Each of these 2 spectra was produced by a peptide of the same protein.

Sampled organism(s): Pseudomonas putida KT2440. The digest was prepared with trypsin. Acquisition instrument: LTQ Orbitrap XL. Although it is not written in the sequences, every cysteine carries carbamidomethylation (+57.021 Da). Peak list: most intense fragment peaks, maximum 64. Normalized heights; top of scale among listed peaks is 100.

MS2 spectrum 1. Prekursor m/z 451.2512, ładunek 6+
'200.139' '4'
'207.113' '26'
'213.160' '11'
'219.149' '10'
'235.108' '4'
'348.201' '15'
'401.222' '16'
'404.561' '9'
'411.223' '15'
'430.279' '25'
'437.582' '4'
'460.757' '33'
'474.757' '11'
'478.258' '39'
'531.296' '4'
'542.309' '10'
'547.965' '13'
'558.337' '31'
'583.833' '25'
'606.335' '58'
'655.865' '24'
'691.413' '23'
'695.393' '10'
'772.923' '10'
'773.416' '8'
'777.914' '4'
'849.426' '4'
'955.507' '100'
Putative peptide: VINIHHSFLPSFVGAKPYHQAALR, probability 99%
Annotated peaks: y8+ (955.507), y11++ (606.335), y8++ (478.258), y5+ (558.337), internal SF-CO (207.113), y4+ (430.279), y12++ (655.865), b7++ (401.222), y6++ (348.201), y15+++ (547.965), b8++ (474.757), b2+ (213.160), y9++ (542.309), y6+ (695.393), y14++ (772.923), y11+++ (404.561), y12+++ (437.582), b9++ (531.296), internal SF (235.108), internal AK (200.139)

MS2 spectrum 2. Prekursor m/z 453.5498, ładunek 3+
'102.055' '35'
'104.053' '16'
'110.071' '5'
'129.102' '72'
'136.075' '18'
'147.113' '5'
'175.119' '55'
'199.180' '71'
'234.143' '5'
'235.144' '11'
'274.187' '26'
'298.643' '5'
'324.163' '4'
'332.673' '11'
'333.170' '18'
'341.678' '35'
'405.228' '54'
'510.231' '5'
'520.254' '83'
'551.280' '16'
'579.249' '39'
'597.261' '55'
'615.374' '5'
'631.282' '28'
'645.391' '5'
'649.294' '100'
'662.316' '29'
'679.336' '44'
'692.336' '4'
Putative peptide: VSHADSIEDMVR, probability 99%
Annotated peaks: y5+ (649.294), y4+ (520.254), b6+ (597.261), y1+ (175.119), y3+ (405.228), b6-H2O+ (579.249), imm. E (102.055), y5-H2O+ (631.282), y2+ (274.187), imm. M (104.053), imm. H (110.071), b5+ (510.231), b7-H2O+ (692.336), b3+ (324.163)

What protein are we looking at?
Formyltetrahydrofolate deformylase (purU-II, Q88N49).

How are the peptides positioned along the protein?
VINIHHSFLPSFVGAKPYHQAALR (187-210), VSHADSIEDMVR (239-250).

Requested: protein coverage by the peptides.
36 of 283 residues (13%).